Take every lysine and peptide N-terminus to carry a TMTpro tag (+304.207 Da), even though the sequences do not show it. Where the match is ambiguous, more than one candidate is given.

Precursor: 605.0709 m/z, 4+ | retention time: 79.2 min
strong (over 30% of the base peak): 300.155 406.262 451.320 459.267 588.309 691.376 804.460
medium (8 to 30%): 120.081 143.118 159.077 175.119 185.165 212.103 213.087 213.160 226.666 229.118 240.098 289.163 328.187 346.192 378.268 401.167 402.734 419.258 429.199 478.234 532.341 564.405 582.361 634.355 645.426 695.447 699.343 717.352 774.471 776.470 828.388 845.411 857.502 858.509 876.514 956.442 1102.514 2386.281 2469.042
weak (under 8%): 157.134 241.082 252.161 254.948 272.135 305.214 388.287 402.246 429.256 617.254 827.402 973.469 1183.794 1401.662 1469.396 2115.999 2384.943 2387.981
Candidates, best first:
1. TPMGIVLDALEQQEEGINR, confident
PTMs: only the fixed ones | Formula: C97[13C]7H174N26[15N]2O35S | Monoisotopic mass: 2416.2593 Da | Precursor mass error: -2.0 ppm | Bond coverage: 14 of 18 | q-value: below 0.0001 | From protein: PRA1 family protein 3 (ARL6IP5, O75915) | Residues: 160-178 | Species: Homo sapiens | Order not fixed by the main ion series: P2-M3, V6-L7, D8-L10
Assignments: 175.119: y1, 185.165: internal-IV-CO, 213.160: internal-IV, 229.118: internal-LD, 272.135: y2-NH3, 289.163: y2, 300.155: internal-LDA, 305.214: cleaved tag, 328.187: internal-VLD, 378.268: a1, 402.246: y3, 406.262: b1, 429.199: internal-DALE, 459.267: y4, 478.234: y8-H2O^2, 588.309: y5, 634.355: b3, 691.376: b4, 699.343: y6-H2O, 717.352: y6, 776.470: a5, 804.460: b5, 827.402: y7-H2O, 828.388: y7-NH3, 845.411: y7, 956.442: y8-NH3, 973.469: y8, 1102.514: y9, 1401.662: y12

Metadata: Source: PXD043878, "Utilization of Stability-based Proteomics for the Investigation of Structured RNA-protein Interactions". Organism: Homo sapiens. The sample: strain: LNCaP; material: nuclear lysate. The enzyme used for digestion was trypsin. Fragment spectra were generated by HCD and measured on Orbitrap Exploris 480.